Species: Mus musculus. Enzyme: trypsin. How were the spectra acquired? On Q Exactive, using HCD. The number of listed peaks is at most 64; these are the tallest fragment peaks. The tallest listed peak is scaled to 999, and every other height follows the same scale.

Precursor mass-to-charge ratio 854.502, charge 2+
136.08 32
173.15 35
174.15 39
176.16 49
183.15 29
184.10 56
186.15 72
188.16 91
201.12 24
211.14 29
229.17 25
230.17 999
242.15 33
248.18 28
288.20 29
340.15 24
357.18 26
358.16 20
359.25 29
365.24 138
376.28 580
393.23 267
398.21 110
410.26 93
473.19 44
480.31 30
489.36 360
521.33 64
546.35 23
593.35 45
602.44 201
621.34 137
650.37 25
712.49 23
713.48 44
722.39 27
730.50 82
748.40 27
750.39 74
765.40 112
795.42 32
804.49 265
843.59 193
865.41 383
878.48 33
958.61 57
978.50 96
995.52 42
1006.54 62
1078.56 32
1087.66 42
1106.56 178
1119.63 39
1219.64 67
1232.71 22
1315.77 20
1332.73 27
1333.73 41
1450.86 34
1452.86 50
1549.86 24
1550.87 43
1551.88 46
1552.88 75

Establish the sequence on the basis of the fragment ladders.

The precursor sits at m/z 854.502 with charge 2+, so the neutral mass is 1706.989 Da.

From the C-terminus, the y series, with water plus one proton (19.018) as its origin:
y1 376.28: +357.26 = K(+229.16)
y2 489.36: +113.08 = L/I
y3 602.44: +113.08 = L/I
y4 730.50: +128.06 = Q
y5 843.59: +113.09 = L/I
y6 958.61: +115.02 = D
y7 1087.66: +129.05 = E
y(n) 1315.77: +228.11 = perhaps D + L/I, or E + V, or M + P (order unknown)
Difference between MH+ and the last y ion: 392.23 = Y with the terminal +229.16

b-ion ladder, read starting at the N-terminus, from a single proton (1.007):
b1 393.23: +392.22 = Y with the terminal +229.16
b(n) 621.34: +228.11 = perhaps D + L/I, or E + V, or M + P (order unknown)
b(n) 750.39: +129.05 = E
b(n) 865.41: +115.02 = D
b(n) 978.50: +113.09 = L/I
b(n) 1106.56: +128.06 = Q
b(n) 1219.64: +113.08 = L/I
b(n) 1332.73: +113.09 = L/I
Interval from the last b ion to the full peptide (MH+ less H2O): 357.26 = K(+229.16)

Reading, N- to C-terminus: [+229.1629]-Y[228.11]EDLQLLK[+229.1629] (unresolved stretches are given as masses). L stands for leucine or isoleucine, which have the same mass.

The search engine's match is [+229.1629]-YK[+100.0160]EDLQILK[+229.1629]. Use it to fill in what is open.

The gap of 228.11 is K[+100.0160], calculated 228.111.
Whole peptide: calculated 1706.986 Da, measured 1706.989.

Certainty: strong
Interpreted peaks: imm Y = 136.08 | tag ion = 230.17 | internal LQ = 242.15 | internal K[+100.0160]E-H2O = 340.15 | internal DLQ = 357.18 | internal K[+100.0160]E = 358.16 | y(1)-NH3 = 359.25 | a(1) = 365.24 | y(1) = 376.28 | b(1) = 393.23 | internal K[+100.0160]ED = 473.19 | y(2) = 489.36 | a(2) = 593.35 | y(3) = 602.44 | b(2) = 621.34 | y(4)-H2O = 712.49 | y(4)-NH3 = 713.48 | a(3) = 722.39 | y(4) = 730.50 | b(3) = 750.39 | y(5) = 843.59 | b(4) = 865.41 | y(6) = 958.61 | b(5) = 978.50 | a(6) = 1078.56 | y(7) = 1087.66 | b(6) = 1106.56 | b(7) = 1219.64 | y(8) = 1315.77 | b(8) = 1332.73 | b(8) 13C = 1333.73